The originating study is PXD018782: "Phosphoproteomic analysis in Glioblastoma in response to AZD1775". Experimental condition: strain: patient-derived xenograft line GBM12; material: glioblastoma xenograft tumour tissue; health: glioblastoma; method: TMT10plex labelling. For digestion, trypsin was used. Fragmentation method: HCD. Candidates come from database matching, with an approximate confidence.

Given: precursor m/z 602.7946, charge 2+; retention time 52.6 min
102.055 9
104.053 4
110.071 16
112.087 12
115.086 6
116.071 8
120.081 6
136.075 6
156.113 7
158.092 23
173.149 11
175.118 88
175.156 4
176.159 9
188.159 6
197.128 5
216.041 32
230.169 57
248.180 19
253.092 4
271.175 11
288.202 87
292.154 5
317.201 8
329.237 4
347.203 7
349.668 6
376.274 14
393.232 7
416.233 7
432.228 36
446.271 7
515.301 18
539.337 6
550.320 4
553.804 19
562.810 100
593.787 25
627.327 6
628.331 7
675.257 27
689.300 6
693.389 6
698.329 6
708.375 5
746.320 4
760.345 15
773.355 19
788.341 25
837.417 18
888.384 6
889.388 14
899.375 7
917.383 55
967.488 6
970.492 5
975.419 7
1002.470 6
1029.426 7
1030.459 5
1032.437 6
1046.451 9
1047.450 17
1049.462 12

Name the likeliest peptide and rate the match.
[+229.1629]-SDY[+79.9663]LELR - very high, 99%

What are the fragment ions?
175.118: y1; 288.202: y2; 230.169: intact tag; 917.383: b5; 432.228: b2; 216.041: Y(ph) immonium; 675.257: b3; 788.341: b4; 593.787: p-H2O^2+; 158.092: y1-NH3; 553.804: p-H3PO4^2+; 773.355: y5; 760.345: a4; 889.388: a5; 112.087: R-NH3 immonium; 271.175: y2-NH3; 102.055: E immonium; 317.201: b1; 899.375: b5-H2O; 136.075: Y immonium; 888.384: y6; 1002.470: a6; 1030.459: b6

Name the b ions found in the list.
b1, b2, b3, b4, b5 and b6.

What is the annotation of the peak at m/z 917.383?
The m/z 917.383 peak is b5, meaning the first 5 residues (SDYLE), charge 1+.

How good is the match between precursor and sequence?
The calculated value is m/z 602.7943, and the resulting error is +0.6 ppm.